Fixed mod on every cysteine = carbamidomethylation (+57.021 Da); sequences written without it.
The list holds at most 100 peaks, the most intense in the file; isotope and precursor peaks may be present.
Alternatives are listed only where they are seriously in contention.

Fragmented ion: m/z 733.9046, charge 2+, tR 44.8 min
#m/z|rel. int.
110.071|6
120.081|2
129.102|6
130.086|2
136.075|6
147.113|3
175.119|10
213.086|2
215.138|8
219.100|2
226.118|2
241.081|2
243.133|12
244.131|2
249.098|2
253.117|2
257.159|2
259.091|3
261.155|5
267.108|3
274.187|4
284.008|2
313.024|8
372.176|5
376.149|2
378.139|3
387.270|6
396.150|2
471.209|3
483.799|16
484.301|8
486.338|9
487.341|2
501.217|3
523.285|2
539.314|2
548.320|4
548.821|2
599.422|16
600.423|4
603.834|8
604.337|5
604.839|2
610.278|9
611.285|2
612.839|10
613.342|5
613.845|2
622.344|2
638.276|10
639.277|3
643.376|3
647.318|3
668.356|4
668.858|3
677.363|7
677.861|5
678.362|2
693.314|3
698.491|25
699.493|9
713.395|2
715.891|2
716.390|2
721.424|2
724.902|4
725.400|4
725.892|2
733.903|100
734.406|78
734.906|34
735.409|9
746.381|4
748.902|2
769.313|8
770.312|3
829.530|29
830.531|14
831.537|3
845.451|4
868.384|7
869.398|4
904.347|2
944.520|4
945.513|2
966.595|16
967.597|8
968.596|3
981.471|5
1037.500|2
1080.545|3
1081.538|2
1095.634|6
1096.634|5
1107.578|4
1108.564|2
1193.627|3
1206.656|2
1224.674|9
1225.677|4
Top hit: LEEEHMVIVIVR (confidence 99%)
Mods: none
Error: -1.1 ppm
Explained intensity: 85%
Bonds covered: 11 of 11
Source protein: Putative RNA-binding protein 15B (RBM15B, Q8NDT2)
Taxon: Homo sapiens
Residues whose order the peaks leave open: none
Peak labels: 110.071 (imm. H); 175.119 (y_1); 215.138 (a_2); 241.081 (EE-H2O internal); 243.133 (b_2); 249.098 (EH-H2O internal); 257.159 (y_2-NH3); 259.091 (EE internal); 267.108 (EH internal); 274.187 (y_2); 372.176 (b_3); 378.139 (EEH-H2O internal); 387.270 (y_3); 396.150 (EEH internal); 483.799 (y_8++); 484.301 (y_8++ iso1); 486.338 (y_4); 487.341 (y_4 iso1); 501.217 (b_4); 539.314 (y_9-H2O++); 548.320 (y_9++); 548.821 (y_9++ iso1); 599.422 (y_5); 600.423 (y_5 iso1); 603.834 (y_10-H2O++); 604.337 (y_10-H2O++ iso1); 604.839 (y_10-H2O++ iso2); 610.278 (a_5); 611.285 (a_5 iso1); 612.839 (y_10++); 613.342 (y_10++ iso1); 613.845 (y_10++ iso2); 638.276 (b_5); 639.277 (b_5 iso1); 668.356 (y_11-H2O++); 668.858 (y_11-H2O++ iso1); 677.363 (y_11++); 677.861 (y_11++ iso1); 678.362 (y_11++ iso2); 698.491 (y_6); 699.493 (y_6 iso1); 724.902 (precursor-H2O++); 725.400 (precursor-H2O++ iso1); 733.903 (precursor++); 734.406 (precursor++ iso1); 734.906 (precursor++ iso2); 735.409 (precursor++ iso3); 769.313 (b_6); 770.312 (b_6 iso1); 829.530 (y_7); 830.531 (y_7 iso1); 831.537 (y_7 iso2); 868.384 (b_7); 966.595 (y_8); 967.597 (y_8 iso1); 968.596 (y_8 iso2); 981.471 (b_8); 1080.545 (b_9); 1095.634 (y_9); 1096.634 (y_9 iso1); 1193.627 (b_10); 1206.656 (y_10-H2O); 1224.674 (y_10); 1225.677 (y_10 iso1)

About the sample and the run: The sample under study is from Homo sapiens. Proteins were digested with trypsin. The technique used to fragment the peptides was HCD.